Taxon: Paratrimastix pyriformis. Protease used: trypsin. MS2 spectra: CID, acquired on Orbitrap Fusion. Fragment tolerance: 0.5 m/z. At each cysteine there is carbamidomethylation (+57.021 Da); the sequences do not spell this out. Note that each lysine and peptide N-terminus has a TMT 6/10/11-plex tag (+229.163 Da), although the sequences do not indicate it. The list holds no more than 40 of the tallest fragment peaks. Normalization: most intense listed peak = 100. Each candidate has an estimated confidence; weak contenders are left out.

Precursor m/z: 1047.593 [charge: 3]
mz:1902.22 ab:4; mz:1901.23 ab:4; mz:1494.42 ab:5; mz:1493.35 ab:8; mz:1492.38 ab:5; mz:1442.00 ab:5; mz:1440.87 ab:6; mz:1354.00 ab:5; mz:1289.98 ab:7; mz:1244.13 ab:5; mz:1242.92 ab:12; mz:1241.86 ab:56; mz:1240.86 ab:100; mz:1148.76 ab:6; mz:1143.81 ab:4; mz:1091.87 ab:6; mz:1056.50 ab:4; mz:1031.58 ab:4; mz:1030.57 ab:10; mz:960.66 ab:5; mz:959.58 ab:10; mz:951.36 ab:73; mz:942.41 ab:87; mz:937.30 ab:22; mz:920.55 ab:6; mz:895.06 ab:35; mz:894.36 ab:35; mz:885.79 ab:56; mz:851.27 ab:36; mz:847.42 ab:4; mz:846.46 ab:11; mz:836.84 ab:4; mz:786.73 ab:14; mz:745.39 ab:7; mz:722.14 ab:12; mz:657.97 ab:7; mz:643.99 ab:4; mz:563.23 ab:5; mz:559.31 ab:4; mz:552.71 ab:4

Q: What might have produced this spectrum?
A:
* GFEKPSPIQEESIPLALTGESILAR (confidence 99%)

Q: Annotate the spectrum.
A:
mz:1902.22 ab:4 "b13+i"; mz:1901.23 ab:4 "b13"; mz:1494.42 ab:5 "none"; mz:1493.35 ab:8 "none"; mz:1492.38 ab:5 "none"; mz:1442.00 ab:5 "y14+i"; mz:1440.87 ab:6 "y14"; mz:1354.00 ab:5 "none"; mz:1289.98 ab:7 "y22²⁺"; mz:1244.13 ab:5 "none"; mz:1242.92 ab:12 "none"; mz:1241.86 ab:56 "y12+i"; mz:1240.86 ab:100 "y12"; mz:1148.76 ab:6 "none"; mz:1143.81 ab:4 "y11"; mz:1091.87 ab:6 "b16²⁺"; mz:1056.50 ab:4 "none"; mz:1031.58 ab:4 "y10+i"; mz:1030.57 ab:10 "y10"; mz:960.66 ab:5 "y9+i"; mz:959.58 ab:10 "y9"; mz:951.36 ab:73 "b13²⁺"; mz:942.41 ab:87 "none"; mz:937.30 ab:22 "none"; mz:920.55 ab:6 "b4"; mz:895.06 ab:35 "none"; mz:894.36 ab:35 "b12²⁺"; mz:885.79 ab:56 "none"; mz:851.27 ab:36 "b11²⁺"; mz:847.42 ab:4 "y8+i"; mz:846.46 ab:11 "y8"; mz:836.84 ab:4 "none"; mz:786.73 ab:14 "b10²⁺"; mz:745.39 ab:7 "y7"; mz:722.14 ab:12 "b9²⁺"; mz:657.97 ab:7 "b8²⁺"; mz:643.99 ab:4 "none"; mz:563.23 ab:5 "b3"; mz:559.31 ab:4 "y5"; mz:552.71 ab:4 "none"

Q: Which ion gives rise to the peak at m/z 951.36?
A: m/z 951.36 represents b13²⁺, namely the first 13 residues (GFEKPSPIQEESI), charge 2+.